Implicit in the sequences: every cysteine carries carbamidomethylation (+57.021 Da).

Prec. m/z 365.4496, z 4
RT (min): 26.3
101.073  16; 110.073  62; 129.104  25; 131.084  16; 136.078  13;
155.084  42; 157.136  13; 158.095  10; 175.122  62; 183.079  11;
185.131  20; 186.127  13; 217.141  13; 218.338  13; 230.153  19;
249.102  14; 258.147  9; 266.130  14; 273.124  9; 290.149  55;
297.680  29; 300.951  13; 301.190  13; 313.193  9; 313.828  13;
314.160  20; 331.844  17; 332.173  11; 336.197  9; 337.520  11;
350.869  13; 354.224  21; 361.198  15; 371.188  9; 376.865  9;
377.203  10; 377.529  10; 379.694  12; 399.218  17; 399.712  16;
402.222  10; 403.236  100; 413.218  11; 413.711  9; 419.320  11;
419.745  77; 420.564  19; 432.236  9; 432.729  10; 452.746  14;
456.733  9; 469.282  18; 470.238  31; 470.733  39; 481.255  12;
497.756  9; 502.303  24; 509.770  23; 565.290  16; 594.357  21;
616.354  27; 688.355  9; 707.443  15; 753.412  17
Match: QALQHQHNVLDR 99%
Calculated mass: 1457.7488 Da; Intensity explained: 45%; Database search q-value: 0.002; Species: Carnobacterium divergens; Neutral mass: 1457.769 Da; Order not fixed by the main ion series: Q1-A2, H5-Q6
Peak labels:
m/z 403.236: y3
m/z 175.122: y1
m/z 110.073: imm(H)
m/z 290.149: y2
m/z 470.733: b8-NH3^2+
m/z 470.238: b8-H2O^2+
m/z 616.354: y5
m/z 502.303: y4
m/z 509.770: y8^2+
m/z 420.564: y10^3+
m/z 753.412: y6
m/z 101.073: a1
m/z 565.290: y9-NH3^2+
m/z 413.218: b7-H2O^2+
m/z 183.079: b2-NH3
m/z 432.729: y7-NH3^2+
m/z 158.095: y1-NH3
m/z 273.124: y2-NH3
m/z 432.236: y7-H2O^2+
m/z 413.711: b7-NH3^2+
m/z 313.193: b3

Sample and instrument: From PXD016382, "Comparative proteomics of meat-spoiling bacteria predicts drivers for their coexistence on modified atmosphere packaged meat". Recorded for this sample: material: bacterial cells; medium: meat simulation medium; time: exponential growth phase. Protease used: trypsin. Fragmentation by HCD; spectra measured on Q Exactive HF-X.